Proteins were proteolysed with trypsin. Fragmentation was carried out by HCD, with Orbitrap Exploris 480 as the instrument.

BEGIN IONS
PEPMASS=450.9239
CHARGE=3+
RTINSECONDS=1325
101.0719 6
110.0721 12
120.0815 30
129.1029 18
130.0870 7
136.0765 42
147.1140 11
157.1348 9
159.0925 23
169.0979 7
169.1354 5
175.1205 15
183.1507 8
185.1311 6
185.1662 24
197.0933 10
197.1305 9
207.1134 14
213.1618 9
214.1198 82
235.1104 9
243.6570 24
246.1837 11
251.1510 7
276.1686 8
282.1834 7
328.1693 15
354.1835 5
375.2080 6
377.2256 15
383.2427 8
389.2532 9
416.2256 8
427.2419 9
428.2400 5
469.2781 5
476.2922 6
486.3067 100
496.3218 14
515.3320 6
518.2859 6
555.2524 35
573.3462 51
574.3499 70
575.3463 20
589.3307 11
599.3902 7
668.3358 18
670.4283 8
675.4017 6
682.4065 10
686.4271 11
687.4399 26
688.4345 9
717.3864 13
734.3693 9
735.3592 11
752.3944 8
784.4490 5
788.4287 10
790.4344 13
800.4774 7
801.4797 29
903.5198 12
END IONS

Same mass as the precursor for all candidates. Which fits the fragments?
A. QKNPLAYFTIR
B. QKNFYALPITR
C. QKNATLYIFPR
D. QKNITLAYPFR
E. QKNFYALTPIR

Answer: B
Matched b and y ions by option: 2 for A, 7 for B, 1 for C, 1 for D and 5 for E.

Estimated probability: 99%
What each peak is:
mz,ion
101.0719,a1
120.0815,imm(F)
136.0765,imm(Y)
175.1205,y1
243.6570,y4++
276.1686,y2
282.1834,internal ALP
354.1835,b3-NH3
389.2532,y3
469.2781,y4-NH3
486.3067,y4
599.3902,y5
670.4283,y6
734.3693,b6-H2O
Likely co-fragmented peptide: VNIPVMVK [z=2] - y1 147.1140, b2 214.1198, y2 246.1837, y3 377.2256, y4 476.2922, y5 573.3462, y6 686.4271, y7 800.4774